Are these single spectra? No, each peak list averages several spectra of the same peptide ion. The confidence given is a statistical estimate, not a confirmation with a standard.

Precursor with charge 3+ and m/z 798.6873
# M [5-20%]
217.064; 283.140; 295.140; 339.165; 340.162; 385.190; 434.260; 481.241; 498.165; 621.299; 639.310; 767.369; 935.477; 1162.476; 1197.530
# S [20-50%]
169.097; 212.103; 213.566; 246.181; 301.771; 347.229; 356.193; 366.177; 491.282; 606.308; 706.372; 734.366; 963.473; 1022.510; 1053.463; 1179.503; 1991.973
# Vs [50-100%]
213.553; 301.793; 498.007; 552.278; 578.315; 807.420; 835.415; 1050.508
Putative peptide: APNTPASGANGDGSM[Oxidation]S[Formyl]QTQSGSTVK (prob. 35%); alternatively APNTPASGANGDGSM[Oxidation]SQTQS[Formyl]GSTVK (prob. 35%); alternatively APNTPASGANGDGS[Formyl]M[Oxidation]SQTQSGSTVK (prob. 20%); alternatively APNTPASGANGDGSM[Oxidation]SQT[Formyl]QSGSTVK (prob. 10%)
Assigned peaks (first sequence):
y2 +VK: 246.181
y3 +T: 347.229
y4 +S: 434.260
y5 +G: 491.282
y6 +S: 578.315
y7 +Q: 706.372
y8 +T: 807.420
y9 +Q: 935.477
y10 +S[Formyl]: 1050.508
b2 +AP: 169.097
b3 +N: 283.140
b5 +TP: 481.241
b6 +A: 552.278
b7 +S: 639.310
b9 +GA: 767.369
b12 +NGD: 1053.463
b4-H2O: 366.177
b7-H2O: 621.299
b14-H2O: 1179.503
p++: 1197.530
internal-PN: 212.103

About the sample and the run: The sample was obtained from Escherichia coli. Fragmentation technique: HCD.